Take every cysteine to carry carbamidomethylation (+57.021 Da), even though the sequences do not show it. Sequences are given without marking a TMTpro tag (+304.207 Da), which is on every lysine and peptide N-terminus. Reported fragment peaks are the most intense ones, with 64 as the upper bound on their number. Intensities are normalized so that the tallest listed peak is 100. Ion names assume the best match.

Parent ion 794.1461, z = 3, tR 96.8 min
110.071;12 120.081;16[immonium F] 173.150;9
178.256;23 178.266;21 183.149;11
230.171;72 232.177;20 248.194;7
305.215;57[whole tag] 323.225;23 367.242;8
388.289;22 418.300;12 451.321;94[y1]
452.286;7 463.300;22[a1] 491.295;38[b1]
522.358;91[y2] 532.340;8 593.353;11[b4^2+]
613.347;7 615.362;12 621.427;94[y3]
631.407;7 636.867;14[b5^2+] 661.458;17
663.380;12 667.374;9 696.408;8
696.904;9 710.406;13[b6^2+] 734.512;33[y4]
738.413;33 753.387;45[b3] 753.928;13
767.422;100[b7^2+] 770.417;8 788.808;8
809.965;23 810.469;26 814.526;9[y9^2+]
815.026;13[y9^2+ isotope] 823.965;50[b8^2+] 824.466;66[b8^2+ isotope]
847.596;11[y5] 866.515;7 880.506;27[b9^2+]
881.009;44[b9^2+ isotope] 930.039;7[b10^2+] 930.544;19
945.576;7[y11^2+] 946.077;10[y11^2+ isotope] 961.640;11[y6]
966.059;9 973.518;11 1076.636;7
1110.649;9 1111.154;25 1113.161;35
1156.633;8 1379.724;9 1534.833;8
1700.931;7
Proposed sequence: WFDKSFNLIVAK - 0.99
PTMs: only the fixed ones; Elemental formula: C96[13C]21H181N19[15N]6O26; Backbone bonds with an ion: 10 of 11; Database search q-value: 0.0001; From protein: Carnitine O-palmitoyltransferase 2, mitochondrial (Cpt2, P52825); Neutral mass: 2379.416 Da; Order not shown by the fragments: F2-D3

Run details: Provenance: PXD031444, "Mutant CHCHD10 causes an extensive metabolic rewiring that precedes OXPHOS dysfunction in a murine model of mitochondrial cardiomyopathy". This one is from Mus musculus. Experimental condition: material: heart. The digestion used trypsin. Setup: Orbitrap Fusion Lumos, HCD.